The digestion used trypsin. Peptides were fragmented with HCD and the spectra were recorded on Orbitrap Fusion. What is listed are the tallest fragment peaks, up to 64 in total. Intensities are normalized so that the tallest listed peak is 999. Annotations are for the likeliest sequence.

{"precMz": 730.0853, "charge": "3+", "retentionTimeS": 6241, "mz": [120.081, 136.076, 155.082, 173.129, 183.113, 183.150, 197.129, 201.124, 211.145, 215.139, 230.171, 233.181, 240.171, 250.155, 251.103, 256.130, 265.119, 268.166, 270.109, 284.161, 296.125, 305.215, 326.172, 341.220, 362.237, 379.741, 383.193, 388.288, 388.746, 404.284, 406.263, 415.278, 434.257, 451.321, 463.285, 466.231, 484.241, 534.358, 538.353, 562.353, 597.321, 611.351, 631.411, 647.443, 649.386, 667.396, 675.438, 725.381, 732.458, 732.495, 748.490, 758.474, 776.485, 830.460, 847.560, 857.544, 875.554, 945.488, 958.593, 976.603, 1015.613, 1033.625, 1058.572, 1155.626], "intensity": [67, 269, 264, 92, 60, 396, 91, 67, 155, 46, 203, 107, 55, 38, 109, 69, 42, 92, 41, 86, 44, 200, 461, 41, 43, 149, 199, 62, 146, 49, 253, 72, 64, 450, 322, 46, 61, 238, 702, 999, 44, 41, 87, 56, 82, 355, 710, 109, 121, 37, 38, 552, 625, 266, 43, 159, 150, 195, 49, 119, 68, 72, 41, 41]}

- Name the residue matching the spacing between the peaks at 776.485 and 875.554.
  Gap of 99.069 observed, consistent with residue mass 99.068 for valine (V).

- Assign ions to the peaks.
  451.321: y1 +K[TMTpro]
538.353: y2 +S
667.396: y3 +E
830.460: y4 +Y
945.488: y5 +D
1058.572: y6 +L
1155.626: y7 +P
406.263: b1 +[TMTpro]-T
463.285: b2 +G
562.353: b3 +V
675.438: b4 +L
776.485: b5 +T
875.554: b6 +V
976.603: b7 +T
1033.625: b8 +G
649.386: y3-H2O
758.474: b5-H2O
857.544: b6-H2O
958.593: b7-H2O
1015.613: b8-H2O
534.358: a3
647.443: a4
748.490: a5
847.560: a6
155.082: internal GP
173.129: internal TV-CO
183.113: internal TV-H2O
183.150: internal PL-CO
197.129: internal LT-H2O
201.124: internal TV
211.145: internal PL
215.139: internal LT
256.130: internal TGP
268.166: internal GPL
326.172: internal PLD
383.193: internal GPLD
136.076: imm. Y
305.215: intact tag

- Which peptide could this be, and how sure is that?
  [TMTpro]-TGVLTVTGPLDYESK[TMTpro], secure

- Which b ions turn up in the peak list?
  b1, b2, b3, b4, b5, b6, b7 and b8.

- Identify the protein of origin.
  Protocadherin Fat 2 (Fat2, O88277), residues 2222 to 2236; it is shared, with other genes numbering 1.